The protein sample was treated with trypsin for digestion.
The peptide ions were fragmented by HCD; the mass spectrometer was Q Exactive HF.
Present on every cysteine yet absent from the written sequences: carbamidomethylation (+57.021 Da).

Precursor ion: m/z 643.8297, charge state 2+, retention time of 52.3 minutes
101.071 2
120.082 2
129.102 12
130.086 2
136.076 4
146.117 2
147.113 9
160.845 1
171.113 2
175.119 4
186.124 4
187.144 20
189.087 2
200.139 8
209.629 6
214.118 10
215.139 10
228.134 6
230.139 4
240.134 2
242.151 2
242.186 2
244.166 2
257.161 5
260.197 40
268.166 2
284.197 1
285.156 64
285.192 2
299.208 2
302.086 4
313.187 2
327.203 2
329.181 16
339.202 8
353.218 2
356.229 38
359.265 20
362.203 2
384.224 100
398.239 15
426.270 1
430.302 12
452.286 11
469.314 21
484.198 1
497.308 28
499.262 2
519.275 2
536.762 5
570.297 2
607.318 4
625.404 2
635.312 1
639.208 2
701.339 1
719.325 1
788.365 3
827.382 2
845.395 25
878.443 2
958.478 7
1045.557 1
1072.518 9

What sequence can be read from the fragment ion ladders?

Neutral precursor mass: 1285.645 Da, from m/z 643.8297 at charge 2+.

y ladder, read from the C-terminal end, beginning with water plus a proton (19.018):
y1 147.113: +128.095 = K
y ion 362.203: +215.090 = a gap (could be N + T, or Q + S, in either order)
y ion 499.262: +137.059 = H
y ion 570.297: +71.035 = A
y ion 701.339: +131.042 = M
y ion 788.365: +87.026 = S
y ion 845.395: +57.030 = G
y ion 958.478: +113.083 = L/I
y ion 1072.518: +114.040 = N
MH+ minus the last y ion: 214.13 = a gap (could be L/I + T, in either order)

The b series is read from the N-terminus and starts from a proton (1.007):
b2 215.139: +214.132 = a gap (could be L/I + T, in either order)
b3 329.181: +114.042 = N

Combined: {214.132}NLGSMAH{215.090}K. These steps give only the mass of each gap. L = Leu or Ile.

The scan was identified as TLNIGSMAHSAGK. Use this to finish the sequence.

214.132 Da is TL, whose residues add up to 214.132.
215.090 Da is SAG, whose residues add up to 215.091.
The whole peptide comes to 1285.645 Da, against 1285.645 measured.

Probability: 0.99
Fragment ions:
845.40 → y9
187.14 → a2
329.18 → b3
129.10 → y1-H2O
215.14 → b2
1072.52 → y11
147.11 → y1
958.48 → y10
257.16 → y3-H2O
536.76 → y11^2
186.12 → y2-H2O
788.37 → y8
130.09 → y1-NH3
570.30 → y6
827.38 → y9-H2O
499.26 → y5
362.20 → y4
701.34 → y7
635.31 → parent-NH3^2